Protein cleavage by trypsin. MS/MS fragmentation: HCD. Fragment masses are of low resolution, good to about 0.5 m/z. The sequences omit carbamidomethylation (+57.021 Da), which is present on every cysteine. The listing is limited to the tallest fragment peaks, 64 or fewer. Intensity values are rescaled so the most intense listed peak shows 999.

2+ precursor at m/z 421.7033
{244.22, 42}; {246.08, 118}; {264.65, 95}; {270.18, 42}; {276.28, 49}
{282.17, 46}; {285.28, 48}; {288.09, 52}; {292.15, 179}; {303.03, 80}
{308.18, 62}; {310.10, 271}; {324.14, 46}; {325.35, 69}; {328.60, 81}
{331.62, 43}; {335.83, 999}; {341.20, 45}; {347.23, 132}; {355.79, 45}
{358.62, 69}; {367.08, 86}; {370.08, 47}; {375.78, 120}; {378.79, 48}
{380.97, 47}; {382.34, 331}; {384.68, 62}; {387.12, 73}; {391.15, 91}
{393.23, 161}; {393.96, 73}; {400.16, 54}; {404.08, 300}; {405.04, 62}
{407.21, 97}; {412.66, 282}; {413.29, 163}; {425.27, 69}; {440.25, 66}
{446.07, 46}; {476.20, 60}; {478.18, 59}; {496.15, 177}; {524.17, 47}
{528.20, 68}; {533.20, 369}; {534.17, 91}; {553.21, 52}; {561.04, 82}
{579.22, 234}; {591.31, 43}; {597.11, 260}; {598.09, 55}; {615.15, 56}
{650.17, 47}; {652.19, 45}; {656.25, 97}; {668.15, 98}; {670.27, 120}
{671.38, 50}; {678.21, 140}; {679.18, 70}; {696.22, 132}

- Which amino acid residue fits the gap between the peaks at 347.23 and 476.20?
  A gap of 128.97 fits glutamate (E), residue mass 129.04.

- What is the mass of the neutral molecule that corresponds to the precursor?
  841.392 Da, from (m/z − 1.00728) × 2.

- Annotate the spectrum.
  y2 (246.08); b3 (310.10); y6(2+) (335.83); y3 (347.23); b4 (367.08); y7(2+) (393.23); parent-H2O(2+) (412.66); y4 (476.20); b5-H2O (478.18); b5 (496.15); y5 (533.20); y5 M+1 (534.17); b6-H2O (579.22); b6 (597.11); b6 M+1 (598.09); y6 (670.27); y6 M+1 (671.38); b7-H2O (678.21); b7-H2O M+1 (679.18); b7 (696.22)

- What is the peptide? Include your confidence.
  GDHGETVK
Est. probability: 0.99

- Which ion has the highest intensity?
  mz=335.83; ion=y6(2+); description=the last 6 residues (HGETVK), charge 2+

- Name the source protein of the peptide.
  Peroxiredoxin Bcp (ygaF, Q796Y8), residues 16 to 23.

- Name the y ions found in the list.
  y2, y3, y4, y5, y6 and y7.

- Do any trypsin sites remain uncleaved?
  Zero missed sites.